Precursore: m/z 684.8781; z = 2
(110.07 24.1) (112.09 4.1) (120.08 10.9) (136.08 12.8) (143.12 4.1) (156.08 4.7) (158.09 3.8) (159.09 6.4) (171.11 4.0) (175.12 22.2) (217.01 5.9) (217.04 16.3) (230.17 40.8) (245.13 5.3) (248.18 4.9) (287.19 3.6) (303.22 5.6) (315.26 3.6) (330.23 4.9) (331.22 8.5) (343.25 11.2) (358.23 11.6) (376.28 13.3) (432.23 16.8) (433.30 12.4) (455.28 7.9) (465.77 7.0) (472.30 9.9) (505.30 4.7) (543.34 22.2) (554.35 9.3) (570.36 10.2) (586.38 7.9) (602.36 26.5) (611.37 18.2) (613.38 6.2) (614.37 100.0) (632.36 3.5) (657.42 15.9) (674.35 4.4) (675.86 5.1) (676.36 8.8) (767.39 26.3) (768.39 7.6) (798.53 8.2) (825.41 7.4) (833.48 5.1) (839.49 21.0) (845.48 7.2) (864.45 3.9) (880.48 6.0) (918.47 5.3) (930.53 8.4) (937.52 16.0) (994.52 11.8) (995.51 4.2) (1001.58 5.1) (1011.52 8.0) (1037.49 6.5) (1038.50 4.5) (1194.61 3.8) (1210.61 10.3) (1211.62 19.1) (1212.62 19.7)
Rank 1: (tmt)-QFFDINISR [near certain, 99%]
Formula: C60[13C]4H98N15[15N]O17; Monoisotopic mass: 1367.7400 Da; Precursor mass error: +1.2 ppm; Matched intensity: 27%; Bond coverage: 6 of 8; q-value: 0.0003; Protein: mRNA-capping enzyme (Rngtt, A6IIL7); Organism: Rattus norvegicus; Precursor neutral mass: 1367.742 Da; Residues whose order the peaks leave open: F3-D4, I7-S8
Marked peaks:
imm. R-NH3: 112.09
imm. F: 120.08
y1-NH3+: 158.09
y1+: 175.12
intact tag: 230.17
y2-NH3+: 245.13
a1+: 330.23
b1+: 358.23
b2+: 505.30
y5+: 602.36
prec-H2O++: 675.86
prec-NH3++: 676.36
b4+: 767.39
y7+: 864.45
b5+: 880.48
b6+: 994.52
y8+: 1011.52

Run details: Organism of origin: Rattus norvegicus. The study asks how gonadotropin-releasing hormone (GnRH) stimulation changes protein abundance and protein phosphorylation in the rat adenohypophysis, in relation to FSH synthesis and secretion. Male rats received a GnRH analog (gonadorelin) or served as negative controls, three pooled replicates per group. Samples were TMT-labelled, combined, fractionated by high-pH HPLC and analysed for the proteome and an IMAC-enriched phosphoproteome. Conditions of this sample: material: adenohypophysis; multiplexed conditions: negative control and GnRH (gonadorelin) treated. The protease here was trypsin. How were the spectra acquired? On Q Exactive HF, using HCD.